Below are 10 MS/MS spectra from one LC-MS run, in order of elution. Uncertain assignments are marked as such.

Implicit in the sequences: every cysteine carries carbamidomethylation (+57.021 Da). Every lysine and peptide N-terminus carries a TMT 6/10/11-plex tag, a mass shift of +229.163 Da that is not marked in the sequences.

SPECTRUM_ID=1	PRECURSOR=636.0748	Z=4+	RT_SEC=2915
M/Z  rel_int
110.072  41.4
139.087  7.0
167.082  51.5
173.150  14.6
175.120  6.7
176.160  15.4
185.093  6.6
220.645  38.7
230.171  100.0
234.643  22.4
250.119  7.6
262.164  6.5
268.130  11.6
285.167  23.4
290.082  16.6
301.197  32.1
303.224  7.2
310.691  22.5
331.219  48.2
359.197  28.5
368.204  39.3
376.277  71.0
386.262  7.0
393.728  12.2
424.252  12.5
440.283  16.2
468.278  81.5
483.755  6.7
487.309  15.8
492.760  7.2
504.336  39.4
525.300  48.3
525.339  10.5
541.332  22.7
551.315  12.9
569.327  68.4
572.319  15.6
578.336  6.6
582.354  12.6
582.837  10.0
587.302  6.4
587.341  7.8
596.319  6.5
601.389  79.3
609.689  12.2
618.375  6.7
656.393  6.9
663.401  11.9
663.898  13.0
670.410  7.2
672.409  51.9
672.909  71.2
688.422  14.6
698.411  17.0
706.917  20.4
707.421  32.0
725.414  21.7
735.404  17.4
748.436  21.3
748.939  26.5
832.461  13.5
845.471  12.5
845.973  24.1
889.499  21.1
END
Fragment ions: 376.277 = y1, 504.336 = y2, 601.389 = y3, 301.197 = y3^2+, 688.422 = y4, 889.499 = y6, 672.409 = y8^2+, 331.219 = b1, 468.278 = b2, 234.643 = b2^2+, 569.327 = b3, 285.167 = b3^2+, 487.309 = y2-NH3, 670.410 = y4-H2O, 663.401 = y8-H2O^2+, 663.898 = y8-NH3^2+, 706.917 = y9-H3PO4^2+, 551.315 = b3-H2O, 735.404 = b5-H3PO4, 368.204 = b5-H3PO4^2+, 832.461 = b6-H3PO4, 303.224 = a1, 440.283 = a2, 541.332 = a3, 167.082 = internal SP-H2O, 185.093 = internal SP, 656.393 = internal PKSN, 110.072 = immonium H, 230.171 = intact tag, 672.909 = y8^2+ isotope, 707.421 = y9-H3PO4^2+ isotope
Candidates, best first:
1) THTPS[+79.9663]PTS[+79.9663]PKSNSPQK (very likely, 95%)
Elemental formula: C95[13C]12H178N25[15N]3O38P2
Error: +2.2 ppm
Taxon: Mus musculus
Measured neutral mass: 2540.270 Da

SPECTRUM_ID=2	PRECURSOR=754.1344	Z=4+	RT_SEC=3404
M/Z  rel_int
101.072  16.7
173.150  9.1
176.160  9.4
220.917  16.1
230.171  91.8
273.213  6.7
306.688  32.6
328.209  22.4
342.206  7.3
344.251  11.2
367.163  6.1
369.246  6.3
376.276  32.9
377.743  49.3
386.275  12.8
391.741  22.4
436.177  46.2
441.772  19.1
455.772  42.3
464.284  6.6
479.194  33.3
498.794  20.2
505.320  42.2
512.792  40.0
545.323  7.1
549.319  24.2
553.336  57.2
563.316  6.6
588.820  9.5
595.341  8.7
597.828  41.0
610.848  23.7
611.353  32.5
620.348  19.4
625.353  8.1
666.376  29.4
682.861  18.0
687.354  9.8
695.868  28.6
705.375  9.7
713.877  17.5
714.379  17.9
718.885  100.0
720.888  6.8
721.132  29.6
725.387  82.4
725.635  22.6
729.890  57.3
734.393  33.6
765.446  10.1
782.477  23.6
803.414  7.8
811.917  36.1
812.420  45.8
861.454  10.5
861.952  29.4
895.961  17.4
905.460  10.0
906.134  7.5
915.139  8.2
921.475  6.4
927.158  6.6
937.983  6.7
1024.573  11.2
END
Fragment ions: 376.276 = y1, 505.320 = y2, 620.348 = y3, 553.336 = y5^2+, 610.848 = y6^2+, 718.885 = y8^2+, 811.917 = y10^2+, 861.454 = y11^2+, 386.275 = b1, 306.688 = b3^2+, 342.206 = b4^2+, 782.477 = b5, 391.741 = b5^2+, 455.772 = b6^2+, 1024.573 = b7, 512.792 = b7^2+, 563.316 = b8^2+, 803.414 = y10-NH3^2+, 895.961 = y12-H3PO4^2+, 595.341 = b3-NH3, 666.376 = b4-NH3, 765.446 = b5-NH3, 597.828 = b9-H3PO4^2+, 101.072 = immonium Q, 230.171 = intact tag, 611.353 = y6^2+ isotope, 812.420 = y10^2+ isotope
Candidates, best first:
1) RPEAVQNTS[+79.9663]VDASEDQKDEK (very likely, 95%)
Elemental formula: C114[13C]12H209N31[15N]3O48P
Error: +2.5 ppm
Measured neutral mass: 3012.508 Da

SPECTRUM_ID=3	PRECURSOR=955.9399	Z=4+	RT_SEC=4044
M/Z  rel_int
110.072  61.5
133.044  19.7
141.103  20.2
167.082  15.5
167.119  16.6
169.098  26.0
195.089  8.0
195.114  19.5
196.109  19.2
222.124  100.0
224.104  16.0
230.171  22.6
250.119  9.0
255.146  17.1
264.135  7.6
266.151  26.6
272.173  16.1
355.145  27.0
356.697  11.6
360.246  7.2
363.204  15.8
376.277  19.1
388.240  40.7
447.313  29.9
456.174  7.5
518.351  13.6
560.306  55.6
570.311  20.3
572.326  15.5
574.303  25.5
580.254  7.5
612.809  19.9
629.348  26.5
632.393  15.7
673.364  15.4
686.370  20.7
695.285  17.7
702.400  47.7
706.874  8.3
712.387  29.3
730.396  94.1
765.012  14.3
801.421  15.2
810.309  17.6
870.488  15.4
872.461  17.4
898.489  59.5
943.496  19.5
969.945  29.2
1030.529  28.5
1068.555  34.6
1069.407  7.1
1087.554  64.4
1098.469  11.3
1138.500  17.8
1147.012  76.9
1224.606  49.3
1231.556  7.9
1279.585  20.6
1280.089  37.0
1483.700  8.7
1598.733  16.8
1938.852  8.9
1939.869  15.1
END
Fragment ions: 272.173 = y2, 673.364 = y7, 801.421 = y8, 872.461 = y9, 943.496 = y10, 1030.529 = y11, 1087.554 = y12, 1224.606 = y13, 612.809 = y13^2+, 1483.700 = y15, 1598.733 = y16, 1938.852 = y19, 969.945 = y19^2+, 1098.469 = y21^2+, 1147.012 = y22^2+, 765.012 = y22^3+, 1279.585 = y25^2+, 388.240 = b2, 572.326 = b4, 629.348 = b5, 730.396 = b6, 898.489 = b8, 255.146 = y2-NH3, 1138.500 = y22-NH3^2+, 712.387 = b6-H2O, 1068.555 = b10-H3PO4, 360.246 = a2, 702.400 = a6, 870.488 = a8, 141.103 = internal PA-CO, 167.119 = internal PP-CO, 169.098 = internal PA, 195.089 = internal HG, 195.114 = internal PP, 266.151 = internal PPA, 355.145 = internal PPC, 363.204 = internal PPPA, 456.174 = internal PQDD, 580.254 = internal PPCPQ, 695.285 = internal PPCPQD, 110.072 = immonium H, 133.044 = immonium C(cam), 230.171 = intact tag, 1280.089 = y25^2+ isotope, 1939.869 = y19 isotope
Candidates, best first:
1) GTPSGTPATS[+79.9663]PPPAPPCPQDDCVHGSAAQASATAPR (very likely, 90%)
2) GTPSGTPAT[+79.9663]SPPPAPPCPQDDCVHGSAAQASATAPR (long shot, 5%)
These differ only in where the modification sits.
Elemental formula: C153[13C]4H248N46[15N]O58PS2
Error: +3.1 ppm
Taxon: Mus musculus
Measured neutral mass: 3819.730 Da

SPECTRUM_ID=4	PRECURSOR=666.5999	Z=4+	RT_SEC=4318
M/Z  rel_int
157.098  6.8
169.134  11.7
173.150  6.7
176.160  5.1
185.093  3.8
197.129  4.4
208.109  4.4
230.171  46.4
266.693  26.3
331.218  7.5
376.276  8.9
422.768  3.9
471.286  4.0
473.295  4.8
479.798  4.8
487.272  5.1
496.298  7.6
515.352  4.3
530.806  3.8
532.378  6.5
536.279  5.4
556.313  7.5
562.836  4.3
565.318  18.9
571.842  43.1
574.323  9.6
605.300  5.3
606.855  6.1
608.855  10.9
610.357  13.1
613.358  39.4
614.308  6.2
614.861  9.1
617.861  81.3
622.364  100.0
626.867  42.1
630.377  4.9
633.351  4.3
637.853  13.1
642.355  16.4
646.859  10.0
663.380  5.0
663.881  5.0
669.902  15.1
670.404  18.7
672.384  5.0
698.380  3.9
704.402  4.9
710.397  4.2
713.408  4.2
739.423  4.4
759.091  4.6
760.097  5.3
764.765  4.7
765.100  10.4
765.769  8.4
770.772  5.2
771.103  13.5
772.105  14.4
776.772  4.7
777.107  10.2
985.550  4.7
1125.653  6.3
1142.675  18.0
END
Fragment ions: 376.276 = y1, 532.378 = y2, 266.693 = y2^2+, 479.798 = y6^2+, 1142.675 = y8, 571.842 = y8^2+, 669.902 = y10^2+, 331.218 = b1, 536.279 = b5^2+, 515.352 = y2-NH3, 630.377 = y3-NH3, 471.286 = y6-NH3^2+, 1125.653 = y8-NH3, 562.836 = y8-H2O^2+, 487.272 = b3-H3PO4, 422.768 = b4-H3PO4^2+, 530.806 = b6-H3PO4^2+, 614.308 = b7-H3PO4^2+, 230.171 = intact tag, 670.404 = y10^2+ isotope
Candidates, best first:
1) TS[+79.9663]SKESS[+79.9663]PVPSPTLDRK (toss-up, 50%)
2) TSS[+79.9663]KESS[+79.9663]PVPSPTLDRK (toss-up, 40%)
These differ only in where the modification sits.
Taxon: Mus musculus
Measured neutral mass: 2662.370 Da

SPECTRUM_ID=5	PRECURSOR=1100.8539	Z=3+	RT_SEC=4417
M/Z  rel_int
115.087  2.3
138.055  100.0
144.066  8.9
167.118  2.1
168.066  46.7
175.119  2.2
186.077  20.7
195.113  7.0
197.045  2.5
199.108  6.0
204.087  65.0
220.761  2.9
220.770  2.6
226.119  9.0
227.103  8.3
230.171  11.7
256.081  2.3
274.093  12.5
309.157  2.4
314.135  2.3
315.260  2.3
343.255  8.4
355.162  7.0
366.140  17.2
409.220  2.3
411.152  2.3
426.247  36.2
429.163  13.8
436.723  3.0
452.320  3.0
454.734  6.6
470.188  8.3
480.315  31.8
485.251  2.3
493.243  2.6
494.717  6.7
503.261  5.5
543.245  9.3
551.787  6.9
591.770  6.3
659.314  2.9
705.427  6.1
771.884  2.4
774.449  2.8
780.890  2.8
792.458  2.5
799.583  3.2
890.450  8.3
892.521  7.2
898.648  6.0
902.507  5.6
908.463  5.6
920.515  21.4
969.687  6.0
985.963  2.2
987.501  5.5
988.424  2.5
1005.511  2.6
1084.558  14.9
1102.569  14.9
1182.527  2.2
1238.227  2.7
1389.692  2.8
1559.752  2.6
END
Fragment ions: 175.119 = y1, 426.247 = y4, 988.424 = y9, 494.717 = y9^2+, 543.245 = y10^2+, 1182.527 = y11, 591.770 = y11^2+, 343.255 = b1, 480.315 = b2, 705.427 = b4, 792.458 = b5, 920.515 = b6, 1389.692 = b10, 409.220 = y4-NH3, 890.450 = y9-H3PO4, 987.501 = y10-H3PO4, 1084.558 = y11-H3PO4, 774.449 = b5-H2O, 902.507 = b6-H2O, 315.260 = a1, 452.320 = a2, 892.521 = a6, 309.157 = internal PPN, 314.135 = internal SPE, 355.162 = internal PQE, 429.163 = internal PESD, 470.188 = internal PQED, 493.243 = internal PPPNS, 503.261 = internal PPPPN, 230.171 = intact tag
Candidates, best first:
1) IHPQSQPQEDTSPESDIPPPPNSS[+79.9663]PPGR (toss-up, 40%)
2) IHPQSQPQEDTS[+79.9663]PESDIPPPPNSSPPGR (long shot, 20%)
3) IHPQSQPQEDTSPES[+79.9663]DIPPPPNSSPPGR (long shot, 15%)
4) IHPQSQPQEDT[+79.9663]SPESDIPPPPNSSPPGR (long shot, 5%)
These differ only in where the modification sits.
Taxon: Mus musculus
Measured neutral mass: 3299.540 Da

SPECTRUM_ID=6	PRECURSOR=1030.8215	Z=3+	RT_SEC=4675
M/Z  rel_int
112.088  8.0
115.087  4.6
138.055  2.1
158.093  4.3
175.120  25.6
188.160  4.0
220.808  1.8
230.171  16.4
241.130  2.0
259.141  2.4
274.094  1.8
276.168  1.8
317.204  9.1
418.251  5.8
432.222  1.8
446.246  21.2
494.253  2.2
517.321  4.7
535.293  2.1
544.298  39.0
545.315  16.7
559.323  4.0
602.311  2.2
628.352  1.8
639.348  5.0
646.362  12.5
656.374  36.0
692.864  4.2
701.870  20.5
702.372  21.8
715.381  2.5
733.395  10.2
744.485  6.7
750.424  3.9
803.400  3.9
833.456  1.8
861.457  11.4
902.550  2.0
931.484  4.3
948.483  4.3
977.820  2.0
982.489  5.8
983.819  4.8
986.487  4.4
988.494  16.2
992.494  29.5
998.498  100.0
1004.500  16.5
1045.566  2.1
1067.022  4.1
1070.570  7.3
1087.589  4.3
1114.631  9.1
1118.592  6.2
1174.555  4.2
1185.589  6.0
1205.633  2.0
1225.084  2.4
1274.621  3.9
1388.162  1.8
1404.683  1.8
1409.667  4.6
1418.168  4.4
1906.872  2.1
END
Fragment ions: 175.120 = y1, 276.168 = y2, 559.323 = y5, 656.374 = y6, 1087.589 = y10, 544.298 = y10^2+, 701.870 = y13^2+, 317.204 = b1, 446.246 = b2, 545.315 = b3, 646.362 = b4, 733.395 = b5, 861.457 = b6, 948.483 = b7, 1118.592 = b9, 1205.633 = b10, 158.093 = y1-NH3, 259.141 = y2-NH3, 639.348 = y6-NH3, 1070.570 = y10-NH3, 535.293 = y10-H2O^2+, 1185.589 = y11-NH3, 692.864 = y13-H2O^2+, 628.352 = b4-H2O, 715.381 = b5-H2O, 418.251 = a2, 517.321 = a3, 833.456 = a6, 432.222 = internal SSTR, 112.088 = immonium R-NH3, 230.171 = intact tag, 702.372 = y13^2+ isotope
Candidates, best first:
1) SEVTSQSGLSNS[+79.9663]SDSLDSSTRPPSVTR (toss-up, 40%)
2) SEVTSQSGLSNSS[+79.9663]DSLDSSTRPPSVTR (long shot, 35%)
3) SEVTSQSGLSNSSDS[+79.9663]LDSSTRPPSVTR (long shot, 20%)
4) SEVTSQSGLS[+79.9663]NSSDSLDSSTRPPSVTR (long shot, 5%)
These differ only in where the modification sits.
Taxon: Mus musculus
Measured neutral mass: 3089.443 Da

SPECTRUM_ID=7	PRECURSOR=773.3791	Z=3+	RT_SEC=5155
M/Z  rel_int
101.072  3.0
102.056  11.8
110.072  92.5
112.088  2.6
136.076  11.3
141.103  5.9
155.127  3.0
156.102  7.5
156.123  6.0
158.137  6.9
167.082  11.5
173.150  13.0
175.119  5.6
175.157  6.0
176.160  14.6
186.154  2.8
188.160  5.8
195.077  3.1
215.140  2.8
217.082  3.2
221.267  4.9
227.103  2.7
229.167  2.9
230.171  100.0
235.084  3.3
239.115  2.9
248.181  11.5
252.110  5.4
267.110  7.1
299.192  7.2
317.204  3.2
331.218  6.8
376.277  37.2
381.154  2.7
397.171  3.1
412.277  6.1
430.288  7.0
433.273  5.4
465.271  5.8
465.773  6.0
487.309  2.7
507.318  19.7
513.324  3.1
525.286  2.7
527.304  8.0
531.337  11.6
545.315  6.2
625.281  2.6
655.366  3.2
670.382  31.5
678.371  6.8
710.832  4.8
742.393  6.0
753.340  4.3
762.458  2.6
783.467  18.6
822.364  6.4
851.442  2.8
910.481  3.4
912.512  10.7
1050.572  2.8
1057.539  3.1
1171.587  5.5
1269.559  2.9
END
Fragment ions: 376.277 = y1, 507.318 = y2, 670.382 = y3, 783.467 = y4, 912.512 = y5, 525.286 = y6^2+, 397.171 = b1, 625.281 = b3, 753.340 = b5, 1269.559 = b10, 412.277 = b2-H3PO4, 527.304 = b3-H3PO4, 655.366 = b5-H3PO4, 742.393 = b6-H3PO4, 822.364 = b6-H2O, 1057.539 = b9-H3PO4, 1171.587 = b10-H3PO4, 217.082 = internal SE, 239.115 = internal HE-CO, 252.110 = internal NH, 267.110 = internal HE, 381.154 = internal ENH, 102.056 = immonium E, 110.072 = immonium H, 136.076 = immonium Y, 230.171 = intact tag
Candidates, best first:
1) S[+79.9663]LDGASVSENHEIYMK (near certain, 98%)
Elemental formula: C91[13C]8H159N22[15N]2O35PS
Error: +3.8 ppm
Measured neutral mass: 2317.115 Da

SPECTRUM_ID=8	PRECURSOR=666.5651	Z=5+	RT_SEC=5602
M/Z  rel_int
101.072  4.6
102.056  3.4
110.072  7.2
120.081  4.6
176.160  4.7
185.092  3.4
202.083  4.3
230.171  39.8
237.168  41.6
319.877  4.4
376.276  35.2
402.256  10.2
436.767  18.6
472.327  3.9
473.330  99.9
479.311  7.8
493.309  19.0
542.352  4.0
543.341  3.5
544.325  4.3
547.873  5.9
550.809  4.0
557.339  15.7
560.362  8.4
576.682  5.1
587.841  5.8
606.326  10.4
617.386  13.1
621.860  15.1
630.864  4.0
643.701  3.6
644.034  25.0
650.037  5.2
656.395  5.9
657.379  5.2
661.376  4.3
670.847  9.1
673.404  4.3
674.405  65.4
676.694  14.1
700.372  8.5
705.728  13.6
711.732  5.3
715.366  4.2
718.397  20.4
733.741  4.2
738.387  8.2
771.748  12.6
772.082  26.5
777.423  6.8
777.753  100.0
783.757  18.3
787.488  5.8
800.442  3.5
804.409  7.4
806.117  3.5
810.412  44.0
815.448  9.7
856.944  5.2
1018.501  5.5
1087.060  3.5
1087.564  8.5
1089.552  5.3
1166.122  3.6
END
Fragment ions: 376.276 = y1, 473.330 = y2, 237.168 = y2^2+, 560.362 = y3, 617.386 = y4, 674.405 = y5, 787.488 = y6, 402.256 = b3^2+, 606.326 = b6^2+, 670.847 = b7^2+, 676.694 = b12^3+, 700.372 = b13^3+, 738.387 = b14^3+, 810.412 = b16^3+, 542.352 = y3-H2O, 543.341 = y3-NH3, 656.395 = y5-H2O, 657.379 = y5-NH3, 436.767 = b4-H3PO4^2+, 493.309 = b5-H3PO4^2+, 557.339 = b6-H3PO4^2+, 621.860 = b7-H3PO4^2+, 1166.122 = b16-H3PO4^2+, 185.092 = internal SP, 202.083 = internal GGS, 101.072 = immonium Q, 102.056 = immonium E, 230.171 = intact tag
Candidates, best first:
1) SKES[+79.9663]LQEAGKSDANTDLIGGSPK (very likely, 90%)
2) S[+79.9663]KESLQEAGKSDANTDLIGGSPK (long shot, 10%)
These differ only in where the modification sits.
Elemental formula: C128[13C]16H243N32[15N]4O50P
Error: +4.7 ppm
Taxon: Mus musculus
Measured neutral mass: 3327.789 Da

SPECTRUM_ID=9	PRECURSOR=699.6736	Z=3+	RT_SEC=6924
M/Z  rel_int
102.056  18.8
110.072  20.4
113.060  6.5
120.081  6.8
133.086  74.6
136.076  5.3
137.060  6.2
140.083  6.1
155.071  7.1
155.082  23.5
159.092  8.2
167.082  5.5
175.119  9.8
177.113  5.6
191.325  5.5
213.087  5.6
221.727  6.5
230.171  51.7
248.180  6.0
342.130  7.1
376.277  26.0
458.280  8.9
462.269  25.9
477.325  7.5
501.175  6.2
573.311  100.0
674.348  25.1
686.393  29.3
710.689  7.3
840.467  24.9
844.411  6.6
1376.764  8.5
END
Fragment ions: 175.119 = y1, 462.269 = y4, 674.348 = y6, 458.280 = b2, 573.311 = b3, 686.393 = b4, 840.467 = b6, 844.411 = y8-H3PO4, 155.082 = internal PG, 213.087 = internal PD, 230.171 = intact tag
Candidates, best first:
1) IDDIPGLSDTS[+79.9663]PDLSSR (likely, 80%)
2) IDDIPGLSDT[+79.9663]SPDLSSR (long shot, 15%)
These differ only in where the modification sits.
Measured neutral mass: 2095.999 Da

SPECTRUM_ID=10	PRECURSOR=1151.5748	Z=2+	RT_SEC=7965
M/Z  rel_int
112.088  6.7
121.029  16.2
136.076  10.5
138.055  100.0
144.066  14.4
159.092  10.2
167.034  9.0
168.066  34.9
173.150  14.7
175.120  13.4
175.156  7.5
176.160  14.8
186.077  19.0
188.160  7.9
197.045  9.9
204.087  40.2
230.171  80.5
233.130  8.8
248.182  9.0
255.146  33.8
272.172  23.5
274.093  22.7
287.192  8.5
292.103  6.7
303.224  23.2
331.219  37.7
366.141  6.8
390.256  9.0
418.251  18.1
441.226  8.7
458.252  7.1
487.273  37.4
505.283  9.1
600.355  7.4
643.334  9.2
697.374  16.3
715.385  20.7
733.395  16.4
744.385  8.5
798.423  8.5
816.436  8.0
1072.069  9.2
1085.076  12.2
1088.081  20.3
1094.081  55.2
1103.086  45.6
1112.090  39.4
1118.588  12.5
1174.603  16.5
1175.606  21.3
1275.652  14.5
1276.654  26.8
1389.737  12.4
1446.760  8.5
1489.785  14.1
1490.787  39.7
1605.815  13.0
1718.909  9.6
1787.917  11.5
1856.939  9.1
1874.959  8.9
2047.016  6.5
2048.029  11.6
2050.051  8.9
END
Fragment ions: 175.120 = y1, 272.172 = y2, 458.252 = y3, 643.334 = y5, 744.385 = y6, 1174.603 = y10, 1275.652 = y11, 331.219 = b1, 418.251 = b2, 505.283 = b3, 733.395 = b5, 255.146 = y2-NH3, 441.226 = y3-NH3, 487.273 = b3-H2O, 600.355 = b4-H2O, 715.385 = b5-H2O, 816.436 = b6-H3PO4, 303.224 = a1, 390.256 = a2, 112.088 = immonium R-NH3, 136.076 = immonium Y, 159.092 = immonium W, 230.171 = intact tag, 1175.606 = y10 isotope
Candidates, best first:
1) TSSLDT[+79.9663]ITGPYLTGQWPR (likely, 75%)
2) TSS[+79.9663]LDTITGPYLTGQWPR (long shot, 20%)
These differ only in where the modification sits.
Taxon: Mus musculus
Measured neutral mass: 2301.135 Da

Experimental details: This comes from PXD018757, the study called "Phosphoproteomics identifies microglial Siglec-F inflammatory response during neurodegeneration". The sample under study is from Mus musculus. Sample conditions: method: TMT labelled, phosphopeptide enrichment, LC-MS/MS. Proteins were proteolysed with trypsin. Ions fragmented via HCD.